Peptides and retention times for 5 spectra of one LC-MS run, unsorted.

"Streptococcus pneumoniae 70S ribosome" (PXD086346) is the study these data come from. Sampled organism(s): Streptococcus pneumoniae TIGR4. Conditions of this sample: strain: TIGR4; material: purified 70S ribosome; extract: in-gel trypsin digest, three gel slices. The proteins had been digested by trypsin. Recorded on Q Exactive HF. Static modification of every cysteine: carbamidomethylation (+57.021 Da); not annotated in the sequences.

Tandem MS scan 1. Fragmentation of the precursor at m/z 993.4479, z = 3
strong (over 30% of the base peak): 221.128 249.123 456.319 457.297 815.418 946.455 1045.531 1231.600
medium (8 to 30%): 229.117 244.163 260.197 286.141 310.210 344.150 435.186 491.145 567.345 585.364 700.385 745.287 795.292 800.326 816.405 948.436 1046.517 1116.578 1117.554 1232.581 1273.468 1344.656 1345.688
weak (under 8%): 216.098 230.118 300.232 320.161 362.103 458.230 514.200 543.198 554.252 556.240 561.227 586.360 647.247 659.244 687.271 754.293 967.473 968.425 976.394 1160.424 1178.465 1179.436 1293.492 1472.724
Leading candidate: TFADGSSM[Oxidation]YDSLNTGAIDAVMDDEPVLK (confidence 99%)
Identified fragments: 216.10 = int NT; 221.13 = a2; 229.12 = int ID; 249.12 = b2; 260.20 = y2; 286.14 = int DAV; 320.16 = b3; 362.10 = int MDD; 435.19 = b4; 456.32 = y4; 491.15 = int MDDE; 561.23 = b6-H2O; 567.35 = y5-H2O; 585.36 = y5; 700.39 = y6; 795.29 = b8-H2O; 815.42 = y7; 946.46 = y8; 1045.53 = y9; 1116.58 = y10; 1160.42 = b11-H2O; 1231.60 = y11; 1344.66 = y12; 1472.72 = y14
Eluted at 82.2 min

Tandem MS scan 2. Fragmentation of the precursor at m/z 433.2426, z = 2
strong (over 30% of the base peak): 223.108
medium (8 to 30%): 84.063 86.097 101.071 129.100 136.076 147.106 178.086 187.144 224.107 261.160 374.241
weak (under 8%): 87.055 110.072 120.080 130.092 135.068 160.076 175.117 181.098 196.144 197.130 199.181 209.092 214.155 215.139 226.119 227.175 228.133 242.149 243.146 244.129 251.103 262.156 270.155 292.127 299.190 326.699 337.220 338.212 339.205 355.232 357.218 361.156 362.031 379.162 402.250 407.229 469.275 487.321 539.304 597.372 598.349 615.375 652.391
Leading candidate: SYQILNK (confidence 98%)
Identified fragments: 86.10 = L/I immonium; 87.06 = N immonium; 101.07 = Q immonium; 136.08 = Y immonium; 199.18 = int IL-CO; 214.16 = int QI-CO; 223.11 = a2; 227.18 = int IL; 228.13 = int LN; 242.15 = int QI; 243.15 = y2-H2O; 244.13 = y2-NH3; 251.10 = b2; 261.16 = y2; 292.13 = int YQ; 355.23 = int QIL; 357.22 = y3-NH3; 361.16 = b3-H2O; 374.24 = y3; 379.16 = b3; 469.28 = int QILN; 487.32 = y4; 598.35 = y5-NH3; 615.38 = y5
Eluted at 42.0 min

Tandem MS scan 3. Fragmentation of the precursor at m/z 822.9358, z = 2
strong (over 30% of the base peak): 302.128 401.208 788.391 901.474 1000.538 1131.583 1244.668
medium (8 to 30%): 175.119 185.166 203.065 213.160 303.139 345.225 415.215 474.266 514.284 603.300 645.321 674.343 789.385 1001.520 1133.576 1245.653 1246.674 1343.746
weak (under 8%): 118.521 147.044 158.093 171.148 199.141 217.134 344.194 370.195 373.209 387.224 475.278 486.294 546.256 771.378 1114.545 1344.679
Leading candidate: SDVVLMVINAEEGIR (confidence 99%)
Identified fragments: 158.09 = y1-NH3; 175.12 = y1; 185.17 = int VL-CO; 203.07 = b2; 213.16 = int VL; 345.23 = y3; 373.21 = a4; 401.21 = b4; 474.27 = y4; 486.29 = a5; 514.28 = b5; 603.30 = y5; 645.32 = b6; 674.34 = y6; 771.38 = y7-NH3; 788.39 = y7; 901.47 = y8; 1000.54 = y9; 1114.55 = y10-NH3; 1131.58 = y10; 1244.67 = y11; 1343.75 = y12
Eluted at 87.4 min

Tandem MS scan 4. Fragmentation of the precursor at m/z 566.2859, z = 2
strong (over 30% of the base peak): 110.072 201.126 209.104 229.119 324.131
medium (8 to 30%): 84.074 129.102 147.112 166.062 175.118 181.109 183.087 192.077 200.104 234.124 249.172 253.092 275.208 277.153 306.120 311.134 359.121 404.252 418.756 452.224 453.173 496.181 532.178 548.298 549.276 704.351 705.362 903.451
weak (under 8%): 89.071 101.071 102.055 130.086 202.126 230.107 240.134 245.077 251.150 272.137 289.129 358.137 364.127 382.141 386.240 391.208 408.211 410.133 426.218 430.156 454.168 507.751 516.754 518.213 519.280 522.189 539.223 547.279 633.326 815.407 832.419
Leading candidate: VEAQANDEKK (confidence 99%)
Identified fragments: 101.07 = Q immonium; 102.06 = E immonium; 129.10 = y1-H2O; 130.09 = y1-NH3; 147.11 = y1; 201.13 = a2; 202.13 = a2+i; 229.12 = b2; 275.21 = y2; 359.12 = int NDE; 386.24 = y3-H2O; 404.25 = y3; 430.16 = int ANDE; 452.22 = y8^2; 507.75 = y9-H2O^2; 516.75 = y9^2; 519.28 = y4; 633.33 = y5; 704.35 = y6; 832.42 = y7; 903.45 = y8
Eluted at 12.2 min

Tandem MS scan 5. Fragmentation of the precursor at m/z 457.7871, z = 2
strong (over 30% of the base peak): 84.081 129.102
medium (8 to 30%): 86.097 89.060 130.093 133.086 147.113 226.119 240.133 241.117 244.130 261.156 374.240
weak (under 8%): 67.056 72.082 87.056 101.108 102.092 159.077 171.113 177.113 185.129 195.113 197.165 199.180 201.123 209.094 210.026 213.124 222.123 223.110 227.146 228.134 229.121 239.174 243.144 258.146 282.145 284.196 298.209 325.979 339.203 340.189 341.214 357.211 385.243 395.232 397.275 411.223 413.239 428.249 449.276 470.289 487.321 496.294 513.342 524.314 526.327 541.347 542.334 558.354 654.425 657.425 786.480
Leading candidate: KEVALLNK (confidence 99%)
Identified fragments: 72.08 = V immonium; 84.08 = K-NH3 immonium; 86.10 = L/I immonium; 87.06 = N immonium; 101.11 = a1; 129.10 = y1-H2O; 147.11 = y1; 240.13 = b2-H2O; 241.12 = b2-NH3; 243.14 = y2-H2O; 244.13 = y2-NH3; 258.15 = b2; 261.16 = y2; 284.20 = int VAL; 339.20 = b3-H2O; 340.19 = b3-NH3; 357.21 = b3; 374.24 = y3; 411.22 = b4-NH3; 413.24 = int EVAL; 428.25 = b4; 449.28 = p-NH3^2; 470.29 = y4-NH3; 487.32 = y4; 524.31 = b5-NH3; 558.35 = y5; 654.43 = b6; 657.43 = y6; 786.48 = y7
Eluted at 36.6 min